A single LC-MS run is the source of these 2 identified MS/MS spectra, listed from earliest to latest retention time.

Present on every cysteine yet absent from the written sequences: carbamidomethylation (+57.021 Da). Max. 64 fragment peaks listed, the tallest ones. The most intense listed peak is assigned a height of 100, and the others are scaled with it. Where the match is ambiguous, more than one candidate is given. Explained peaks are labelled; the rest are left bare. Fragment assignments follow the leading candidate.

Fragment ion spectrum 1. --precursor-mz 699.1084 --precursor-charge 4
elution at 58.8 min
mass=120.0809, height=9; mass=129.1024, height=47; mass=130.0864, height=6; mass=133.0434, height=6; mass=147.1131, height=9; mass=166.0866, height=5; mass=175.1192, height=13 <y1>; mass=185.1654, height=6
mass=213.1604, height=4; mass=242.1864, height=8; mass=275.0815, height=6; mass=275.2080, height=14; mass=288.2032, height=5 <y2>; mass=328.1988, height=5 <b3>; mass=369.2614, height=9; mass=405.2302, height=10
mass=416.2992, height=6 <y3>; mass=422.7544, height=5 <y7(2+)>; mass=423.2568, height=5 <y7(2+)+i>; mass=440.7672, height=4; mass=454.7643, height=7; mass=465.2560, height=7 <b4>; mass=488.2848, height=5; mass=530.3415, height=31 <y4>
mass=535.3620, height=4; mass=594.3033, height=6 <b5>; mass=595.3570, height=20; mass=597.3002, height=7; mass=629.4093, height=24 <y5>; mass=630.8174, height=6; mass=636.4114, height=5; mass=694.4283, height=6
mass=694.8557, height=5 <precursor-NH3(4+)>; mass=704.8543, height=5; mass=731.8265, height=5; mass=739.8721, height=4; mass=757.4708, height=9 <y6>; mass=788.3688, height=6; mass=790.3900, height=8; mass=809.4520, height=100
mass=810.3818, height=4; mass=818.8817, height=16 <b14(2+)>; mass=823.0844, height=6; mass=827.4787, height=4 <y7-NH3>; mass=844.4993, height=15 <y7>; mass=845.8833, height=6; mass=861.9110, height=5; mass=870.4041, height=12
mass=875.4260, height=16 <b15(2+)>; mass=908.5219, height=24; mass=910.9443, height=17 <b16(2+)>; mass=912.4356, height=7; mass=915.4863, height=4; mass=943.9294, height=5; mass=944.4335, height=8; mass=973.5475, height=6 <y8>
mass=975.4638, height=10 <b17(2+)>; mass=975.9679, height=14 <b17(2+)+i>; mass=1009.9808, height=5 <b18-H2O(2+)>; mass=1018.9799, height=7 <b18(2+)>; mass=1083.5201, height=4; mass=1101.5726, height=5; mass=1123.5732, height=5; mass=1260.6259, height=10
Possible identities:
1) KAQHELEEAEERADIAESQVNKLR (prob. 99%)

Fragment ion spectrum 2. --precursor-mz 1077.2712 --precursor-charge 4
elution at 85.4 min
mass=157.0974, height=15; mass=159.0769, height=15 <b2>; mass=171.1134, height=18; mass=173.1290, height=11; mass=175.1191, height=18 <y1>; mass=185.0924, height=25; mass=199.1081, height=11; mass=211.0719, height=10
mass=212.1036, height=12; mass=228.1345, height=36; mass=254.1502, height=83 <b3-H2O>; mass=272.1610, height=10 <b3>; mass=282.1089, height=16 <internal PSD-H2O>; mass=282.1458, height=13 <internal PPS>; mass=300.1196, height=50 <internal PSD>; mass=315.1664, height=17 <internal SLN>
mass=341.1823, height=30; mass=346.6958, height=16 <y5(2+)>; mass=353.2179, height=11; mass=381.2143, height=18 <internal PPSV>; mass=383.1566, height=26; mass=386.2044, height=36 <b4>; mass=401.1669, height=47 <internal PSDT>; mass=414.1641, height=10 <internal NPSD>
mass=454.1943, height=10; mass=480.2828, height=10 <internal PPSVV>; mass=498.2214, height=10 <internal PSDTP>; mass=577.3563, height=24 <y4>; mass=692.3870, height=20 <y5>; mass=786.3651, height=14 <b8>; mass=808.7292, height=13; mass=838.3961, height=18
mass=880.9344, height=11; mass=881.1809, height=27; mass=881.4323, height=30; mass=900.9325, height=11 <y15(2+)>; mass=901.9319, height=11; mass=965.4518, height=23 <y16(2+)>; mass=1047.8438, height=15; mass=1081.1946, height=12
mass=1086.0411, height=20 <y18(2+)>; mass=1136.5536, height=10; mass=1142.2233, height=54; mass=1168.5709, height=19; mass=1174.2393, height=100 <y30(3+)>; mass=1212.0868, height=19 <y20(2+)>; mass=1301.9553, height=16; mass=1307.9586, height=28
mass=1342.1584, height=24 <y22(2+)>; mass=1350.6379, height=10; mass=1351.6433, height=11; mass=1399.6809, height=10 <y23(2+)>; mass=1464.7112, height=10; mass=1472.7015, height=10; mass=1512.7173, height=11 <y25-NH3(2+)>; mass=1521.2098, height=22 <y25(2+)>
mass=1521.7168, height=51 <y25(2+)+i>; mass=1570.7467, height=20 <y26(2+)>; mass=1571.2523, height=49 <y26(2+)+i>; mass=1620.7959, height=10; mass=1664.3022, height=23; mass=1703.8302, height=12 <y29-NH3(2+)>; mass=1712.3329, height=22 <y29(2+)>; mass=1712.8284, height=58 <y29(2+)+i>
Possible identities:
1) ASLNPSDTPPSVVNEDFLHDLKETNISYSQEADDRVFR (prob. 90%)

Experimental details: Sampled organism(s): Homo sapiens. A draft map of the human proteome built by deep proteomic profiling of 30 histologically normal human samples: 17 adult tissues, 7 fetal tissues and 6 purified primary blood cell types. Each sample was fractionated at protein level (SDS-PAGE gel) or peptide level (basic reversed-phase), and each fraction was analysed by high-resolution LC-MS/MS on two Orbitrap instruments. Digestion enzyme: trypsin. The fragmentation method was HCD.